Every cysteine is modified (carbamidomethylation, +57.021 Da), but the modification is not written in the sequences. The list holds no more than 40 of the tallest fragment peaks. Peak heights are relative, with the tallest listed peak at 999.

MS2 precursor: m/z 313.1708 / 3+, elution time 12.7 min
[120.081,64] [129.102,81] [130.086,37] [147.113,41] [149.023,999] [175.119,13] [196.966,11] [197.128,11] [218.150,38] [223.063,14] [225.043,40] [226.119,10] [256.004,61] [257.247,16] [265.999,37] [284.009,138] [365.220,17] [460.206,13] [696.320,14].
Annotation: [(147.11, "y1 +K"), (218.15, "y2 +A"), (365.22, "y3 +F"), (696.32, "y6 +DTD"), (129.10, "y1-H2O"), (130.09, "y1-NH3"), (120.08, "imm F")]
First choice: IKDTDFAK
Confidence in the match: high
PTMs: none
Mass error: -1.1 ppm
Matched intensity: 18%
Backbone bonds with an ion: 4 of 7
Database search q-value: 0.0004
Order not fixed by the main ion series: I1-K2, D3-D5

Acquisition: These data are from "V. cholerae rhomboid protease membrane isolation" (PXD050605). Sample origin: Vibrio cholerae O1 biovar El Tor str. N16961. Membrane fractions of Vibrio cholerae wild type, a glpG deletion mutant and an rssP insertion mutant were compared by label-free proteomics. The aim was to find proteins that need the rhomboid proteases GlpG or RssP for membrane localization. The sample: strain: N16961; material: membrane fraction; fraction: gel band 10. The sample was digested using trypsin. Measured on Orbitrap Fusion Lumos.